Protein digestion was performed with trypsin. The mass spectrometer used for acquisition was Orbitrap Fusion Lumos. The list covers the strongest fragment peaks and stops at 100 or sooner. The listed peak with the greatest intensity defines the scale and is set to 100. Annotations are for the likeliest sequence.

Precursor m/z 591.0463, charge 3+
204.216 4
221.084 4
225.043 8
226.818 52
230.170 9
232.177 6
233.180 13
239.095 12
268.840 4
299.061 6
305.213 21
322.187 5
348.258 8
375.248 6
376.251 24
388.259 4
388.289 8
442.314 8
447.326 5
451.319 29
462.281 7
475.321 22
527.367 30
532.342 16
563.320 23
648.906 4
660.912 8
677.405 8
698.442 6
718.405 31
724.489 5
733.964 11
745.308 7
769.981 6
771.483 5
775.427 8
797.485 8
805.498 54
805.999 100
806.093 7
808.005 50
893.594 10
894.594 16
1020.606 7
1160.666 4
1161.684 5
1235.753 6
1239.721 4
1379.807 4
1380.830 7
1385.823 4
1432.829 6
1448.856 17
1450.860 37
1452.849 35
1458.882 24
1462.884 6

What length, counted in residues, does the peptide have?
It has 8 residues.

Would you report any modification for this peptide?
Yes, modified as follows: a TMTpro tag on the N-terminus, a TMTpro tag on K7 and a TMTpro tag on K8.

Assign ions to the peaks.
451.319: y1 +K[+304.2071], 442.314: y2++ +K[+304.2071], 527.367: y4++ +GL, 648.906: y6++ +QD, 698.442: y7++ +V, 376.251: b1 +[+304.2071]-A, 475.321: b2 +V, 718.405: b4 +QD, 775.427: b5 +G, 660.912: b7++ +LK[+304.2071], 348.258: a1, 447.326: a2, 305.213: tag ion

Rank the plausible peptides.
1. [+304.2071]-AVQDGLK[+304.2071]K[+304.2071] | 0.99

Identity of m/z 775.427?
The peak at m/z 775.427 is b5: the first 5 residues (AVQDG), charge 1+.